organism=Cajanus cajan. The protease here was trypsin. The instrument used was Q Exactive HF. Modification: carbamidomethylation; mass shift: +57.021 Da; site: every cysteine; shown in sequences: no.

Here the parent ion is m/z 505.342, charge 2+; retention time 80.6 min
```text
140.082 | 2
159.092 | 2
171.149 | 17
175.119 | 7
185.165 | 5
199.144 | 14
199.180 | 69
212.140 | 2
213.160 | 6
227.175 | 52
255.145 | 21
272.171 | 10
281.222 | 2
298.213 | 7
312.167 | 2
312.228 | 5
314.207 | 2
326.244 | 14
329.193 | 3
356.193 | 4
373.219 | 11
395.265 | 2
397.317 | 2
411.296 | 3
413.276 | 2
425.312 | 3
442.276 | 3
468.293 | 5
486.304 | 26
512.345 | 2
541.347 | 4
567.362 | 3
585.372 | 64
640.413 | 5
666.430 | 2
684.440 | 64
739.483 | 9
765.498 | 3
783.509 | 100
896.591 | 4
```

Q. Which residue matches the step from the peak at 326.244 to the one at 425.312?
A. With a residue mass of 99.068, valine (V) matches the gap of 99.068.

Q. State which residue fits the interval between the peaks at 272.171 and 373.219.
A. The gap equals 101.048 and corresponds to threonine (T), which has a residue mass of 101.048.

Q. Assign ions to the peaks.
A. 171.149 is int. VV-CO | 175.119 is y1 | 185.165 is int. IV-CO | 199.144 is int. VV | 199.180 is a2 | 213.160 is int. IV | 227.175 is b2 | 255.145 is y2-NH3 | 272.171 is y2 | 298.213 is int. VVV | 312.228 is int. IVV | 314.207 is int. VLT | 326.244 is b3 | 356.193 is y3-NH3 | 373.219 is y3 | 397.317 is a4 | 411.296 is int. IVVV | 413.276 is int. VVLT | 425.312 is b4 | 468.293 is y4-H2O | 486.304 is y4 | 567.362 is y5-H2O | 585.372 is y5 | 666.430 is y6-H2O | 684.440 is y6 | 765.498 is y7-H2O | 783.509 is y7 | 896.591 is y8

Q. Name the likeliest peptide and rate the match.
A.
- LIVVVLTPR (confidence 99%)

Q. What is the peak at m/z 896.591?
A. The signal at m/z 896.591 is annotated y8: the last 8 residues (IVVVLTPR), charge 1+.

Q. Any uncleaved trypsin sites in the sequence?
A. None.